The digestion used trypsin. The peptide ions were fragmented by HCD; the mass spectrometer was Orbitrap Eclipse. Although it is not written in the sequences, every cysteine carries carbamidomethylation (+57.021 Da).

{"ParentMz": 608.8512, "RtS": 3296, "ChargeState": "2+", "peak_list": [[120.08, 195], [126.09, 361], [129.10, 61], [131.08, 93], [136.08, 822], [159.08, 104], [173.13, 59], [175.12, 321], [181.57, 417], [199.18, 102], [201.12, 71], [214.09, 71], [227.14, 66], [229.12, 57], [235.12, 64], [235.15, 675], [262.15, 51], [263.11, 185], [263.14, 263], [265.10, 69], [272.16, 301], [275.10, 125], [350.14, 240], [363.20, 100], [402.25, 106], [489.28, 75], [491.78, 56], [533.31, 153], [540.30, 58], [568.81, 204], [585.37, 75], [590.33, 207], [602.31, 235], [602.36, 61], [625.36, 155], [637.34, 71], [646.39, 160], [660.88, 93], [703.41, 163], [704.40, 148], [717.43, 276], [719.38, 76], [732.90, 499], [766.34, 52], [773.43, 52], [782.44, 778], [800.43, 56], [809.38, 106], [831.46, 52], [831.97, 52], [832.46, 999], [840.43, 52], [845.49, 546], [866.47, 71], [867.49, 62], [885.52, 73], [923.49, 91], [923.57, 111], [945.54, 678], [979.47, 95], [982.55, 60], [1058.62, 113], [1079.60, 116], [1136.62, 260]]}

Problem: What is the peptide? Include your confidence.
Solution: SAIIDALK(ac)TSR
Match confidence: 0.99

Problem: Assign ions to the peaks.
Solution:
m/z 126.09: imm(K(ac)-17)
m/z 131.08: a2
m/z 159.08: b2
m/z 175.12: y1
m/z 262.15: y2
m/z 272.16: b3
m/z 363.20: y3
m/z 533.31: y4
m/z 646.39: y5
m/z 717.43: y6
m/z 832.46: y7
m/z 945.54: y8
m/z 1058.62: y9

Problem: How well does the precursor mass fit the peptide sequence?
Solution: That is an error of +4.6 ppm, since the calculated m/z is 608.8484.

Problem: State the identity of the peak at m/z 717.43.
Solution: That peak, m/z 717.43, is y6: the last 6 residues (ALKTSR), charge 1+.

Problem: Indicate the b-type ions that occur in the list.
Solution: b2 and b3.